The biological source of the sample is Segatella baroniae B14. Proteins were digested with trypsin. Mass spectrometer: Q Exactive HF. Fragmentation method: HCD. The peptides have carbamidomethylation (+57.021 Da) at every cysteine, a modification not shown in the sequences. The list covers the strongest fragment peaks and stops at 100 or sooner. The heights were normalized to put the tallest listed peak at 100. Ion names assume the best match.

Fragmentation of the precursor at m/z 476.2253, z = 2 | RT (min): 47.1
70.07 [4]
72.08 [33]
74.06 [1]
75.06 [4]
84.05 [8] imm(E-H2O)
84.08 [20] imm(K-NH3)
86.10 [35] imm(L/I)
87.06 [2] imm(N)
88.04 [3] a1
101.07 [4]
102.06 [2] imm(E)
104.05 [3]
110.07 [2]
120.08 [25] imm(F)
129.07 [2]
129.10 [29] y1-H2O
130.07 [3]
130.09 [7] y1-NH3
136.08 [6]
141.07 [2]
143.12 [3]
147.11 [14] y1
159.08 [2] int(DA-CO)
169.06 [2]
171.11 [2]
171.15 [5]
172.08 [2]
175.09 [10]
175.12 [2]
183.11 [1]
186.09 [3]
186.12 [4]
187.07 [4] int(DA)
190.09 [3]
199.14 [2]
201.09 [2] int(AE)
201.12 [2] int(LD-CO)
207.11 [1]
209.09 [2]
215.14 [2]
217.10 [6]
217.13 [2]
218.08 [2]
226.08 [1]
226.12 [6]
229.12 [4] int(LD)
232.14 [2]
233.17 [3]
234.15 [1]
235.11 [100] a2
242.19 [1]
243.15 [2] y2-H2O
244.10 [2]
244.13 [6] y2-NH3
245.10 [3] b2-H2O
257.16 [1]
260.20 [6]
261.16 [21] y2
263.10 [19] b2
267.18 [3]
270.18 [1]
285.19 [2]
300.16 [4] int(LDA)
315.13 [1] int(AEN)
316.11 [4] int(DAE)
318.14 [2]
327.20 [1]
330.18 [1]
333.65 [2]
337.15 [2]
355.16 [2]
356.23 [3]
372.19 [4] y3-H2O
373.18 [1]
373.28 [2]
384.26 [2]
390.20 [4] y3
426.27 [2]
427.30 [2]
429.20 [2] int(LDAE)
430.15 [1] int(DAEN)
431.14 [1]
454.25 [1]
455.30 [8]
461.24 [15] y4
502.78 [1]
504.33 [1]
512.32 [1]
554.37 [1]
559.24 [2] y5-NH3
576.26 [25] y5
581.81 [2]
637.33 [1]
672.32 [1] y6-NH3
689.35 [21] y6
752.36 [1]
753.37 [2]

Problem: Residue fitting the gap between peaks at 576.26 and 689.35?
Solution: Gap: 113.09 | Match: leucine or isoleucine (L/I) | Residue mass: 113.08

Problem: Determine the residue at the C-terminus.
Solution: Lysine, K.

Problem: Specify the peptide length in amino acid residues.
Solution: It contains 8 residues.

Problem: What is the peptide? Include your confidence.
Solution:
- DFLDAENK	99%
Probably mixed in: GKVVAVGQGTKDEQMILK, 4+, precursor 476.02. Ions: 186.12 (b2), 260.20 (y2), 285.19 (b3), 373.28 (y3), 384.26 (b4), 455.30 (b5), 554.37 (b6)